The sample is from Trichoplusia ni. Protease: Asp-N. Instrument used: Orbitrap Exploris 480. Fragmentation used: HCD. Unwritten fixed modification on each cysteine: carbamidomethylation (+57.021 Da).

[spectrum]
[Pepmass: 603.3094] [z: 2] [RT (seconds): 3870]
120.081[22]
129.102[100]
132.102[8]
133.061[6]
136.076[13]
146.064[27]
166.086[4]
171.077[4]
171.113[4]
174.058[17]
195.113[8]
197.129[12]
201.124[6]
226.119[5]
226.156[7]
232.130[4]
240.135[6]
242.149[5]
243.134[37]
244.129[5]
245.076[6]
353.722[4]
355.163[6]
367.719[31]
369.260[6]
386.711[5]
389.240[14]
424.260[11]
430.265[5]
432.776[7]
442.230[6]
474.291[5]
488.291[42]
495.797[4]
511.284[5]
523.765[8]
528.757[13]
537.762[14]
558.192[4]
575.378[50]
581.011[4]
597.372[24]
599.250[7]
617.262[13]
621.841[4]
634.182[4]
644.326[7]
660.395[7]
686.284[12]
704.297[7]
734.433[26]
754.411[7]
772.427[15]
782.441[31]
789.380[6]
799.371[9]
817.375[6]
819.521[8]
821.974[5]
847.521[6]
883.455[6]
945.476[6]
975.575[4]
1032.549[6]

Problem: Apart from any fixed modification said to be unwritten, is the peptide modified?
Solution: Yes, list acetylation on the N-terminus.

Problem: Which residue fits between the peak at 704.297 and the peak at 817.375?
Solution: The interval measures 113.078 and matches leucine or isoleucine (L/I), residue mass 113.084.

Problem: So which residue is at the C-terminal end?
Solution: Leucine or isoleucine [L/I].

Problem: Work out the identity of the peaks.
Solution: 132.102 = y1; 389.240 = y3; 660.395 = y6; 1032.549 = y9; 174.058 = b1; 617.262 = b5; 704.297 = b6; 817.375 = b7; 945.476 = b8; 537.762 = b9(2+); 243.134 = y2-H2O; 599.250 = b5-H2O; 686.284 = b6-H2O; 799.371 = b7-H2O; 528.757 = b9-H2O(2+); 146.064 = a1; 789.380 = a7

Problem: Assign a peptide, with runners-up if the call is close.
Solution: [+42.0106]-MEDKASLKEL
Probability correct: 99%
Close rivals: none close

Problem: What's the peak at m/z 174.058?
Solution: m/z 174.058 is labelled b1, which refers to the first residue (M), charge 1+.